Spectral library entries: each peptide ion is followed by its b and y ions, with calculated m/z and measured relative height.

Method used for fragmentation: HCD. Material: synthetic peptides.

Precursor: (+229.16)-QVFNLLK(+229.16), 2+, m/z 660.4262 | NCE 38
mass=358.229;height=100 "b1",
mass=376.276;height=68 "y1",
mass=457.297;height=55 "b2",
mass=489.360;height=39 "y2",
mass=602.444;height=20 "y3",
mass=604.366;height=28 "b3",
mass=716.487;height=25 "y4",
mass=718.409;height=37 "b4",
mass=831.493;height=32 "b5",
mass=863.555;height=36 "y5",
mass=944.577;height=16 "b6",
mass=962.624;height=28 "y6"

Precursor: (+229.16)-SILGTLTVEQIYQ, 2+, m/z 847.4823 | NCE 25
mass=147.076;height=47 "y1",
mass=310.140;height=100 "y2",
mass=423.224;height=6 "y3",
mass=430.286;height=5 "b2",
mass=543.370;height=7 "b3",
mass=551.282;height=5 "y4",
mass=600.392;height=2 "b4",
mass=701.440;height=6 "b5",
mass=814.524;height=16 "b6",
mass=915.571;height=17 "b7",
mass=1014.640;height=15 "b8",
mass=1143.682;height=11 "b9",
mass=1271.741;height=16 "b10",
mass=1384.825;height=11 "b11"

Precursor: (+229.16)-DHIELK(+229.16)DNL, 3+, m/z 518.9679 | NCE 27
mass=241.632;height=7 "b2 2+",
mass=246.145;height=7 "y2",
mass=298.174;height=29 "b3 2+",
mass=362.695;height=93 "b4 2+",
mass=419.237;height=21 "b5 2+",
mass=480.782;height=7 "y6 2+",
mass=482.256;height=100 "b2",
mass=595.340;height=14 "b3",
mass=597.866;height=36 "b6 2+",
mass=655.379;height=29 "b7 2+",
mass=712.401;height=7 "b8 2+",
mass=718.430;height=21 "y4",
mass=724.383;height=7 "b4",
mass=831.514;height=29 "y5",
mass=960.556;height=14 "y6"

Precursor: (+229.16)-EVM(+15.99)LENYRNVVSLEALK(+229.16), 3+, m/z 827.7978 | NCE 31
mass=359.213;height=60 "b1",
mass=376.276;height=100 "y1",
mass=458.281;height=40 "b2",
mass=489.360;height=40 "y2",
mass=560.397;height=80 "y3",
mass=640.829;height=40 "b8 2+",
mass=689.440;height=60 "y4",
mass=747.385;height=20 "b10 2+",
mass=796.919;height=40 "b11 2+",
mass=802.524;height=20 "y5",
mass=817.975;height=80 "y12 2+",
mass=847.443;height=40 "b5",
mass=882.496;height=20 "y13 2+",
mass=889.556;height=80 "y6",
mass=939.038;height=20 "y14 2+",
mass=961.486;height=60 "b6",
mass=988.624;height=40 "y7",
mass=997.017;height=40 "b15 2+",
mass=1012.556;height=20 "y15 2+",
mass=1053.559;height=40 "b16 2+",
mass=1062.090;height=20 "y16 2+",
mass=1201.735;height=20 "y9"

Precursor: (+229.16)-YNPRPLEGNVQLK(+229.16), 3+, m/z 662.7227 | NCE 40
mass=376.276;height=100 "y1",
mass=380.719;height=14 "b4 2+",
mass=393.234;height=24 "b1",
mass=489.360;height=37 "y2",
mass=507.276;height=51 "b2",
mass=550.309;height=14 "b7 2+",
mass=604.329;height=7 "b3",
mass=613.869;height=4 "y9 2+",
mass=617.418;height=25 "y3",
mass=635.841;height=28 "b9 2+",
mass=685.375;height=13 "b10 2+",
mass=716.487;height=8 "y4",
mass=740.446;height=18 "y11 2+",
mass=749.404;height=25 "b11 2+",
mass=760.430;height=5 "b4",
mass=797.467;height=8 "y12 2+",
mass=805.946;height=7 "b12 2+",
mass=1016.594;height=9 "y7",
mass=1099.610;height=5 "b7",
mass=1226.731;height=18 "y9",
mass=1270.674;height=10 "b9",
mass=1369.743;height=6 "b10"

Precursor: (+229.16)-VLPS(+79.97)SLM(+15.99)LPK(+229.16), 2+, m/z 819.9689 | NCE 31
mass=329.239;height=67 "b1",
mass=376.276;height=7 "y1",
mass=442.323;height=100 "b2",
mass=473.328;height=81 "y2",
mass=539.375;height=1 "b3",
mass=586.413;height=12 "y3",
mass=599.311;height=2 "y8 2+",
mass=733.448;height=4 "y4",
mass=846.532;height=2 "y5",
mass=906.490;height=2 "b6",
mass=933.564;height=3 "y6",
mass=1197.615;height=2 "y8"

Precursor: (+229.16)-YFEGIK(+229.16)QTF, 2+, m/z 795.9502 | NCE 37
mass=166.086;height=11 "y1",
mass=393.234;height=79 "b1",
mass=540.302;height=42 "b2",
mass=598.858;height=61 "b6 2+",
mass=662.887;height=57 "b7 2+",
mass=669.345;height=67 "b3",
mass=713.411;height=30 "b8 2+",
mass=726.366;height=86 "b4",
mass=752.450;height=85 "y4",
mass=839.450;height=79 "b5",
mass=865.534;height=12 "y5",
mass=922.556;height=71 "y6",
mass=1051.599;height=54 "y7",
mass=1198.667;height=100 "y8"

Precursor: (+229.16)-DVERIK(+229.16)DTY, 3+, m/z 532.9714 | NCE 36
mass=182.081;height=27 "y1",
mass=283.129;height=9 "y2",
mass=345.197;height=64 "b1",
mass=365.208;height=36 "b4 2+",
mass=444.266;height=73 "b2",
mass=512.803;height=27 "y6 2+",
mass=573.308;height=73 "b3",
mass=626.859;height=100 "y8 2+",
mass=755.414;height=36 "y4",
mass=842.493;height=9 "b5",
mass=868.498;height=27 "y5"

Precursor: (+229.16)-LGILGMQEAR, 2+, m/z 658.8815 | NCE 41
mass=175.119;height=80 "y1",
mass=246.156;height=100 "y2",
mass=343.254;height=41 "b1",
mass=375.199;height=8 "y3",
mass=400.276;height=67 "b2",
mass=503.257;height=7 "y4",
mass=513.360;height=74 "b3",
mass=626.444;height=39 "b4",
mass=634.298;height=6 "y5",
mass=683.465;height=97 "b5",
mass=691.319;height=22 "y6",
mass=804.403;height=24 "y7",
mass=814.506;height=29 "b6",
mass=917.487;height=8 "y8",
mass=942.564;height=17 "b7",
mass=974.509;height=50 "y9",
mass=1071.607;height=11 "b8"

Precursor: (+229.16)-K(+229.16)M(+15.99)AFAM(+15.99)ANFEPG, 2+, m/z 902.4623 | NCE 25
mass=173.092;height=13 "y2",
mass=585.824;height=3 "b6 2+",
mass=621.343;height=3 "b7 2+",
mass=678.364;height=9 "b8 2+",
mass=751.899;height=16 "b9 2+",
mass=816.420;height=100 "b10 2+",
mass=864.946;height=2 "b11 2+",
mass=952.569;height=1 "b4",
mass=1023.606;height=1 "b5",
mass=1241.679;height=1 "b7",
mass=1502.790;height=1 "b9",
mass=1631.833;height=2 "b10"

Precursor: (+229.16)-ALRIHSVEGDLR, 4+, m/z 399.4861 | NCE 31
mass=175.119;height=18 "y1",
mass=274.183;height=13 "b5 3+",
mass=285.700;height=16 "b3 2+",
mass=288.203;height=100 "y2",
mass=301.207;height=2 "b1",
mass=303.194;height=14 "b6 3+",
mass=342.242;height=5 "b4 2+",
mass=379.231;height=2 "b8 3+",
mass=403.230;height=6 "y3",
mass=410.771;height=69 "b5 2+",
mass=414.291;height=2 "b2",
mass=454.287;height=65 "b6 2+",
mass=460.251;height=26 "y4",
mass=503.822;height=14 "b7 2+",
mass=568.343;height=4 "b8 2+",
mass=570.393;height=1 "b3",
mass=589.294;height=44 "y5",
mass=596.854;height=3 "b9 2+",
mass=654.367;height=2 "b10 2+",
mass=683.477;height=2 "b4",
mass=688.362;height=3 "y6",
mass=775.394;height=1 "y7"

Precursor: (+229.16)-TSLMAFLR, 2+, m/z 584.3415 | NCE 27
mass=175.119;height=100 "y1",
mass=288.203;height=6 "y2",
mass=331.218;height=19 "b1",
mass=418.250;height=26 "b2",
mass=531.334;height=19 "b3",
mass=637.349;height=10 "y5",
mass=662.374;height=29 "b4",
mass=733.412;height=73 "b5",
mass=750.433;height=12 "y6",
mass=837.465;height=32 "y7",
mass=880.480;height=89 "b6",
mass=993.564;height=63 "b7"

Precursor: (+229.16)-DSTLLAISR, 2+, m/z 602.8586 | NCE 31
mass=175.119;height=100 "y1",
mass=262.151;height=17 "y2",
mass=345.197;height=59 "b1",
mass=375.235;height=9 "y3",
mass=432.229;height=13 "b2",
mass=446.272;height=13 "y4",
mass=533.277;height=24 "b3",
mass=559.356;height=13 "y5",
mass=646.361;height=65 "b4",
mass=672.440;height=11 "y6",
mass=759.445;height=57 "b5",
mass=773.488;height=11 "y7",
mass=830.482;height=93 "b6",
mass=860.520;height=50 "y8",
mass=943.566;height=28 "b7",
mass=1030.598;height=22 "b8"

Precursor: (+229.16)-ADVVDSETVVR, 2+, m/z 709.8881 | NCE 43
mass=175.119;height=83 "y1",
mass=274.187;height=12 "y2",
mass=301.207;height=20 "b1",
mass=373.256;height=7 "y3",
mass=416.234;height=100 "b2",
mass=474.303;height=35 "y4",
mass=515.303;height=47 "b3",
mass=603.346;height=3 "y5",
mass=614.371;height=30 "b4",
mass=690.378;height=99 "y6",
mass=729.398;height=56 "b5",
mass=805.405;height=6 "y7",
mass=816.430;height=17 "b6",
mass=904.473;height=7 "y8",
mass=945.473;height=20 "b7",
mass=1003.542;height=25 "y9",
mass=1046.520;height=10 "b8",
mass=1118.569;height=7 "y10",
mass=1145.589;height=2 "b9"